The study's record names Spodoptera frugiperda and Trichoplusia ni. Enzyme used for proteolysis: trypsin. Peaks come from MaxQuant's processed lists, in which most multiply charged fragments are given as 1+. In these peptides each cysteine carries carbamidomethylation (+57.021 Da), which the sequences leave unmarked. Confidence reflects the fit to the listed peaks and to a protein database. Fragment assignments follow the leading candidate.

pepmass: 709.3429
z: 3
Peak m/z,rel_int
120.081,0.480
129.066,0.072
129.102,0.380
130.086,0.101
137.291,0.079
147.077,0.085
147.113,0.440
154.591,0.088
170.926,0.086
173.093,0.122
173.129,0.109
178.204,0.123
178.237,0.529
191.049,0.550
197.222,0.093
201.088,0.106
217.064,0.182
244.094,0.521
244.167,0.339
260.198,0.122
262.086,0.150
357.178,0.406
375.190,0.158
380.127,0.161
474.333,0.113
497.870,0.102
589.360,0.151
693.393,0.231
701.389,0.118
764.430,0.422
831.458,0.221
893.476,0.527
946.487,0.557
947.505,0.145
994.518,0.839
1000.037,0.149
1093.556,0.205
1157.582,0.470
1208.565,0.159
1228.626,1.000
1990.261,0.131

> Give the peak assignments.
147.113 y1+ +K, 260.198 y2+ +L, 474.333 y4+ +TL, 589.360 y5+ +D, 831.458 y7+ +NQ, 946.487 y8+ +D, 1093.556 y9+ +F, 1208.565 y10+ +D, 375.190 b4+, 129.102 y1-H2O+, 130.086 y1-NH3+, 244.094 b3-H2O+, 357.178 b4-H2O+, 147.077 a2+, 120.081 immonium F

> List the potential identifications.
- SSSIIETAEDFDNQDTLLK [very strong, 99%]

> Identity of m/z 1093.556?
The signal at m/z 1093.556 corresponds to y9+, namely the last 9 residues (FDNQDTLLK), charge 1+.